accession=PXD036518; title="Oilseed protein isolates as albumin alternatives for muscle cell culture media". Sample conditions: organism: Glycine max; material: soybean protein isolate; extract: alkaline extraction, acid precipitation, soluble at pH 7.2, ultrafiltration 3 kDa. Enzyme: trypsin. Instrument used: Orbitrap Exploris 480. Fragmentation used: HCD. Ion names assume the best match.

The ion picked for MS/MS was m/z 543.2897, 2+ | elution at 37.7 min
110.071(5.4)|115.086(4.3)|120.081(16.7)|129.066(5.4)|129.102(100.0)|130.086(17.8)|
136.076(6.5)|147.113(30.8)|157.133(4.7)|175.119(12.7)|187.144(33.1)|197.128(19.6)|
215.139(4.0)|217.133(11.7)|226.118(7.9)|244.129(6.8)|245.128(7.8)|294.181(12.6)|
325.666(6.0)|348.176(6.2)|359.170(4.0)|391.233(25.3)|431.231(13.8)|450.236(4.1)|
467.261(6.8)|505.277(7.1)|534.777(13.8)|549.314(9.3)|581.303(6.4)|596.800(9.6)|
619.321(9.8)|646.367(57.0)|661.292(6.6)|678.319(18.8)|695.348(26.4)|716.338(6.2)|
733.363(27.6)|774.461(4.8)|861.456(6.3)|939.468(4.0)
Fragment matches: y1 +K (147.113) | y2 +F (294.181) | y3 +P (391.233) | y4 +N (505.277) | y5 +N (619.321) | y6 +N (733.363) | y7 +K (861.456) | y7++ (431.231) | b4 (467.261) | b5 +N (581.303) | b6 +N (695.348) | b6++ (348.176) | b8 +PF (939.468) | y1-H2O (129.102) | y1-NH3 (130.086) | y6-NH3 (716.338) | b4-NH3 (450.236) | b6-NH3 (678.319) | a2 (197.128) | prec-NH3++ (534.777) | int. PF-CO (217.133) | int. PF (245.128) | int. NPF (359.170) | F immonium (120.081)
Potential peptides:
1. (-17.03)-QIKNNNPFK (prob. 0.99)
Modified residues: cyclisation to pyroglutamate on the N-terminus
Matched intensity: 69%
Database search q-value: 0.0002
Organism: Glycine max
Observed mass: 1084.565 Da